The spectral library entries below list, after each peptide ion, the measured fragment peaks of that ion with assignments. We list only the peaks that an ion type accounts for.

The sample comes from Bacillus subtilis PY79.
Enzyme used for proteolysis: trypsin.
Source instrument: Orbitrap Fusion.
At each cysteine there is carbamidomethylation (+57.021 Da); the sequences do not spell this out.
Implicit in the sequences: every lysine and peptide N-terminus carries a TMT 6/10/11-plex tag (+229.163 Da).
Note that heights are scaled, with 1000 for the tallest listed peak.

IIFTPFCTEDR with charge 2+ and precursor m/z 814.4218
120.081 [87] imm. F
175.119 [355] y1+
230.171 [1000] whole tag
273.120 [50] y2-NH3+
290.147 [110] y2+
315.260 [292] a1+
343.255 [394] b1+
405.160 [59] int(PFC)
428.345 [55] a2+
456.339 [215] b2+
575.414 [37] a3+
603.409 [187] b3+
686.447 [55] b4-H2O+
704.457 [214] b4+
907.365 [65] y7-NH3+
924.391 [195] y7+
1025.439 [43] y8+
1172.508 [159] y9+
1285.590 [202] y10+
Estimated confidence: 0.99

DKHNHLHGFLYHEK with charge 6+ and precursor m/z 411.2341
110.071 [1000] imm. H
120.081 [223] imm. F
136.076 [197] imm. Y
167.093 [64] int(HG-CO)
195.088 [43] int(HG)
223.156 [45] int(HL-CO)
230.171 [591] whole tag
251.151 [37] int(HL)
252.110 [43] int(HN)
301.130 [54] int(YH)
342.157 [33] int(HGF)
345.198 [139] b1+
376.277 [586] y1+
487.309 [89] y2-H2O+
505.320 [319] y2+
642.379 [272] y3+
674.461 [210] a2+
702.458 [155] b2+
811.521 [228] a3+
839.515 [146] b3+
925.564 [81] a4+
953.561 [329] b4+
1062.624 [491] a5+
1073.593 [136] b5-NH3+
1090.619 [404] b5+
1175.708 [70] a6+
1186.677 [40] b6-NH3+
1203.703 [100] b6+
1397.783 [119] b8+
Estimated confidence: 0.99

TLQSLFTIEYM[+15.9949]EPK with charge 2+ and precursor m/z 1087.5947
120.082 [31] imm. F
136.076 [22] imm. Y
230.171 [520] whole tag
242.151 [20] int(LQ)
303.224 [101] a1+
329.183 [24] int(LQS)
331.219 [303] b1+
376.277 [146] y1+
416.309 [81] a2+
426.293 [34] b2-H2O+
444.304 [246] b2+
473.330 [1000] y2+
544.368 [73] a3+
572.363 [341] b3+
584.363 [119] y3-H2O+
602.373 [73] y3+
631.400 [172] a4+
641.384 [89] b4-H2O+
659.395 [440] b4+
685.411 [125] y4-CH4SO+
744.484 [164] a5+
754.468 [104] b5-H2O+
772.479 [369] b5+
848.473 [136] y5-CH4SO+
891.553 [103] a6+
919.548 [336] b6+
977.517 [119] y6-CH4SO+
992.599 [51] a7+
1002.585 [165] b7-H2O+
1020.595 [312] b7+
1090.602 [53] y7-CH4SO+
1105.683 [38] a8+
1115.668 [108] b8-H2O+
1133.679 [115] b8+
1191.648 [71] y8-CH4SO+
1244.707 [19] b9-H2O+
1262.722 [184] b9+
1338.715 [54] y9-CH4SO+
1397.790 [39] a10+
1425.786 [54] b10+
Estimated confidence: 0.99

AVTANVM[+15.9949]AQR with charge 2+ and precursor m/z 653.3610
158.093 [24] y1-NH3+
175.119 [117] y1+
230.171 [211] whole tag
273.213 [82] a1+
286.151 [46] y2-NH3+
301.208 [175] b1+
303.178 [21] y2+
357.189 [76] y3-NH3+
372.282 [60] a2+
374.216 [43] y3+
400.277 [130] b2+
457.252 [25] y4-CH4SO+
483.314 [15] b3-H2O+
501.325 [101] b3+
544.368 [15] a4+
554.352 [17] b4-H2O+
556.322 [20] y5-CH4SO+
572.362 [126] b4+
621.363 [1000] precursor-CH4SO++
658.410 [73] a5+
670.364 [19] y6-CH4SO+
686.405 [400] b5+
741.402 [56] y7-CH4SO+
757.479 [241] a6+
785.473 [181] b6+
842.449 [153] y8-CH4SO+
868.511 [77] b7-CH4SO+
939.548 [48] b8-CH4SO+
941.517 [165] y9-CH4SO+
1305.720 [102] precursor+
Estimated confidence: 0.99

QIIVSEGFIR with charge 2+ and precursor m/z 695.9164
102.055 [25] imm. E
120.081 [198] imm. F
158.093 [56] y1-NH3+
175.119 [319] y1+
217.082 [26] int(SE)
227.176 [36] int(II)
230.171 [615] whole tag
271.177 [100] y2-NH3+
274.104 [49] int(SEG)
288.204 [44] y2+
330.235 [229] a1+
358.230 [516] b1+
421.173 [37] int(SEGF)
443.319 [101] a2+
471.314 [425] b2+
475.268 [33] y4-NH3+
492.295 [318] y4+
556.404 [35] a3+
584.399 [458] b3+
621.338 [29] y5+
683.468 [297] b4+
686.914 [28] precursor-H2O++
687.406 [32] precursor-NH3++
691.344 [35] y6-NH3+
708.370 [108] y6+
752.490 [53] b5-H2O+
770.500 [156] b5+
807.439 [169] y7+
871.547 [25] a6+
881.532 [37] b6-H2O+
899.543 [89] b6+
920.522 [284] y8+
956.564 [329] b7+
1033.607 [366] y9+
1075.637 [102] a8+
1103.631 [104] b8+
1390.830 [1000] precursor+
Estimated confidence: 0.99

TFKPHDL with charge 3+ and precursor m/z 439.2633
110.071 [123] imm. H
120.081 [49] imm. F
132.102 [16] y1+
207.124 [41] int(PH-CO)
230.171 [269] whole tag
235.119 [65] int(PH)
247.129 [13] y2+
253.093 [35] int(HD)
303.224 [18] a1+
331.219 [97] b1+
350.146 [21] int(PHD)
384.189 [21] y3+
450.292 [39] a2+
455.319 [13] int(KP)
478.288 [67] b2+
505.334 [12] int(FK)
807.551 [550] a3+
835.547 [1000] b3+
904.604 [33] a4+
932.599 [72] b4+
1041.663 [93] a5+
1069.659 [41] b5+
Estimated confidence: 0.99